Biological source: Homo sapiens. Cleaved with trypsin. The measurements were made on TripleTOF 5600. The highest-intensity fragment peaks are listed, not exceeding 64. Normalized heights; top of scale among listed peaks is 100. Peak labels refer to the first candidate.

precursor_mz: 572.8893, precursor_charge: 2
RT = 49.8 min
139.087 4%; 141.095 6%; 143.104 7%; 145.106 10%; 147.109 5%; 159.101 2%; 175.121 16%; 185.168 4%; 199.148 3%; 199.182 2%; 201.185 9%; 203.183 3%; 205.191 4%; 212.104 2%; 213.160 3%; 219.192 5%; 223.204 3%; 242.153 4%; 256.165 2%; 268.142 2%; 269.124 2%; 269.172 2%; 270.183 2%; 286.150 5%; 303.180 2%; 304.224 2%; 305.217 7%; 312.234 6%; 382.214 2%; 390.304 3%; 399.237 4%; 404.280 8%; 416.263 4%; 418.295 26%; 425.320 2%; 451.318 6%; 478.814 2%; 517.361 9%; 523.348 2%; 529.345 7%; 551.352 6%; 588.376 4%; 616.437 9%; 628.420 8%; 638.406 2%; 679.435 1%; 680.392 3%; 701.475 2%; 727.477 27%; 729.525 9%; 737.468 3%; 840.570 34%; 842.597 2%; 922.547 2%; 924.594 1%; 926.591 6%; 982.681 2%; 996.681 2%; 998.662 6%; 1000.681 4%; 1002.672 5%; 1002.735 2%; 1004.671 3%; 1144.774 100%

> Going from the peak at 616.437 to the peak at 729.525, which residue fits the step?
The spacing of 113.088 matches leucine or isoleucine (L/I), whose residue mass is 113.084.

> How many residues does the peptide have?
7 amino acid residues.

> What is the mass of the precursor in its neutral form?
That works out to 1143.764 Da: (m/z − 1.00728) × 2.

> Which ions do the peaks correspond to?
ion	m/z
y1	175.121
y2	303.180
y3	416.263
y4	529.345
y5	628.420
y6	727.477
b1	418.295
b2	517.361
b3	616.437
b4	729.525
b5	842.597
y2-NH3	286.150
y3-NH3	399.237
a1	390.304
prec	1144.774

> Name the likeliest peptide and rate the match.
- (itraq8)-IVVLLQR - 99%

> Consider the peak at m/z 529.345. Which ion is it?
The annotation at m/z 529.345 is y4, which stands for the last 4 residues (LLQR), charge 1+.